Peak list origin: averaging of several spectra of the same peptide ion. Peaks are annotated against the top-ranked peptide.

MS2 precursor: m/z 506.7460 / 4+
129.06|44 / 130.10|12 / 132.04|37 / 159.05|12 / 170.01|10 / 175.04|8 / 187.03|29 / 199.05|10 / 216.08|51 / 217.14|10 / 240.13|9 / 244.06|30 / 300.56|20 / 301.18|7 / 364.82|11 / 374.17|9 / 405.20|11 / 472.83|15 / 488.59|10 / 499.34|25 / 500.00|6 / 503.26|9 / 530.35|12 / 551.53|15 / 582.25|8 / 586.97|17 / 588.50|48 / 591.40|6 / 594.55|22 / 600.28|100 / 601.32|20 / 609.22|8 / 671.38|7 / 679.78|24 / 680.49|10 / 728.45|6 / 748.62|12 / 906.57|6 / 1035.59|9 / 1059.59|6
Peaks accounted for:
175.04  y1
374.17  y3
503.26  y4
600.28  y5
728.45  y6
364.82  y6(2+)
472.83  y8(2+)
1059.59  y9
530.35  y9(2+)
586.97  y10(2+)
679.78  y11(2+)
748.62  y12(2+)
499.34  y12(3+)
551.53  y14(3+)
594.55  y15(3+)
244.06  b2
582.25  y5-H2O
588.50  y15-H2O(3+)
216.08  a2
159.05  W immonium
601.32  y5 M+1
Rank 1: GWEGVHWLDSEKPEQAR [very strong]
Formula: C90H130N26O28 | Calculated mass: 2022.9548 Da | Share of listed intensity explained: 64% | Protein match: tRNA dimethylallyltransferase (miaA, P16384) | Residues whose order the peaks leave open: G1-W2, G4-V5, S10-E11, Q15-A16

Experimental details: Species of origin: Escherichia coli. The method of fragmentation was HCD. Fragment tolerance: 0.5 m/z.